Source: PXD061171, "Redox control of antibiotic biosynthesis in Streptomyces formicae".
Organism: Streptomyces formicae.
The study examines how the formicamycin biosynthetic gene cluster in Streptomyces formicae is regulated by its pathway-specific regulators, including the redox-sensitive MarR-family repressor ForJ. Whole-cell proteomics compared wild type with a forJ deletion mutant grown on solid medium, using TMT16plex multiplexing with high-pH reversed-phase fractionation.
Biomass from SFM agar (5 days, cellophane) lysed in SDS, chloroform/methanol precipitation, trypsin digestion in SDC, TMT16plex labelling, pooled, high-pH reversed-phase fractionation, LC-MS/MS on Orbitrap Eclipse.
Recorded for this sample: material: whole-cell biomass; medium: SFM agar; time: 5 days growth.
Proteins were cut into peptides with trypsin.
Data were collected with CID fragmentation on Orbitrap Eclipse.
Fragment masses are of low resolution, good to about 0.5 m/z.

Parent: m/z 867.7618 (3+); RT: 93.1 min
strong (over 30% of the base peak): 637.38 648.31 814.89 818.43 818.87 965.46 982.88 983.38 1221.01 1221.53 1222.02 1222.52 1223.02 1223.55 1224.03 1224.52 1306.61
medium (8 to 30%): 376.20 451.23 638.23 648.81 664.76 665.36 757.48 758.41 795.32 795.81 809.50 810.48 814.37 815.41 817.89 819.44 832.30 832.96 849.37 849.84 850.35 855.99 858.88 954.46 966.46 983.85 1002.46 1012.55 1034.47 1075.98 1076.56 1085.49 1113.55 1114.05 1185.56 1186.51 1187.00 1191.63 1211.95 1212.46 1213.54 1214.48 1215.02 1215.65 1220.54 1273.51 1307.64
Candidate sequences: unassigned
Observed mass: 2600.264 Da